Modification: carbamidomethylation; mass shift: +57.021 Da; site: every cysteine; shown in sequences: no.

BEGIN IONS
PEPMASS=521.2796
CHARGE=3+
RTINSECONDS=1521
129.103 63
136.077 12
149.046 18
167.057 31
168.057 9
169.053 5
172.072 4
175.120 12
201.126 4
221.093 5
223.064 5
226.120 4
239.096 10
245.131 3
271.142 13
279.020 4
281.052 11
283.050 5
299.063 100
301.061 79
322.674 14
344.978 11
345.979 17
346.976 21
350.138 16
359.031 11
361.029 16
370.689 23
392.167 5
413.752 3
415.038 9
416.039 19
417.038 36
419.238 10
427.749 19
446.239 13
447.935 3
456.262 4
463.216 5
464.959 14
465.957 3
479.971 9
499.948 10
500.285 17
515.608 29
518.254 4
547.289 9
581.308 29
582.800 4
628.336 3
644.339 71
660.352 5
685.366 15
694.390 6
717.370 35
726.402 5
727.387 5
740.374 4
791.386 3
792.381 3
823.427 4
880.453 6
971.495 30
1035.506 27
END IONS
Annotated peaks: 175.120 -> y1 | 226.120 -> b2-NH3 | 271.142 -> int(NGV) | 322.674 -> y6++ | 392.167 -> int(PFM[Oxidation]) | 446.239 -> y4 | 499.948 -> p-CH4SO+++ | 500.285 -> p-CH4SO+++ isotope | 515.608 -> p-NH3+++ | 518.254 -> y9++ | 547.289 -> y5 | 644.339 -> y6 | 660.352 -> y12++ | 685.366 -> b13-H2O++ | 717.370 -> y13++ | 791.386 -> y7 | 1035.506 -> y9
Match: KNGVKPFM[Oxidation]PTAAER
Estimated confidence: 99%
Modified residues: oxidation on M8
Matched intensity: 28%
Bond coverage: 8 of 13
Observed mass: 1560.817 Da
Stretches of unproven order: G3-K5, P6-F7, A11-E13

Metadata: The origin of the sample is Homo sapiens. Digestion was done with trypsin. Fragmentation used: HCD.